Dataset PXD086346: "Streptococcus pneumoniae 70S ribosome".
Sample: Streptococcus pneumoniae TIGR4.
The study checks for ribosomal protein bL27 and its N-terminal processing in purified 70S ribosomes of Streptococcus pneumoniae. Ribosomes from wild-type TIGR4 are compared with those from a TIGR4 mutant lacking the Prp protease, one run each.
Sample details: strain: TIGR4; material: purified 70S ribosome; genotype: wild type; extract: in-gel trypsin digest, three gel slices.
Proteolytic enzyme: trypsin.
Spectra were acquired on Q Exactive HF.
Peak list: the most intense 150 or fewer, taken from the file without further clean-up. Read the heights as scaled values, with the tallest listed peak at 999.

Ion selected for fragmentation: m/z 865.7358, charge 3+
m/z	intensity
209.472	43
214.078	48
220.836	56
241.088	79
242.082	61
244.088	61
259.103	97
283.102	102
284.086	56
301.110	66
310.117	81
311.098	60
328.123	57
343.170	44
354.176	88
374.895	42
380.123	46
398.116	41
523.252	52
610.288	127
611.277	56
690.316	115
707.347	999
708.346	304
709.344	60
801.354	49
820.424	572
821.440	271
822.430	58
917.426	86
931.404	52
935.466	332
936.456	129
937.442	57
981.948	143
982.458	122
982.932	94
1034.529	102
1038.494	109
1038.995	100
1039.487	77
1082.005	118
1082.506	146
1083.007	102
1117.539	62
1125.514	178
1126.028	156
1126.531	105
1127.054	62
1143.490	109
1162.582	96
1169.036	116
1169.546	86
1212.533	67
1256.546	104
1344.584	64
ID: GNSSSSLEQEREEQVDLPSYANR
Match probability: 99%
Not ruled out: -
PTMs: none; Explained intensity: 67%; Bond coverage: 14 of 22; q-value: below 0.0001; From protein: Regulatory protein MsrR (SP_1368, A0A0H2UQH2); Organism: Streptococcus pneumoniae; Neutral mass: 2594.186 Da
Annotation: b_3-H2O = 241.088; b_3-NH3 = 242.082; b_3 = 259.103; b_4-H2O = 328.123; y_3-NH3 = 343.170; y_6++ = 354.176; y_4 = 523.252; y_5 = 610.288; y_6-NH3 = 690.316; y_6 = 707.347; y_6 isotope = 708.346; y_6 2nd isotope = 709.344; y_7 = 820.424; y_15++ = 917.426; y_8 = 935.466; y_16++ = 981.948; y_16++ isotope = 982.458; y_9 = 1034.529; y_17++ = 1038.494; y_17++ isotope = 1038.995; y_18++ = 1082.005; y_18++ isotope = 1082.506; y_18++ 2nd isotope = 1083.007; y_19++ = 1125.514; y_10 = 1162.582; y_20++ = 1169.036; y_20++ isotope = 1169.546; y_21++ = 1212.533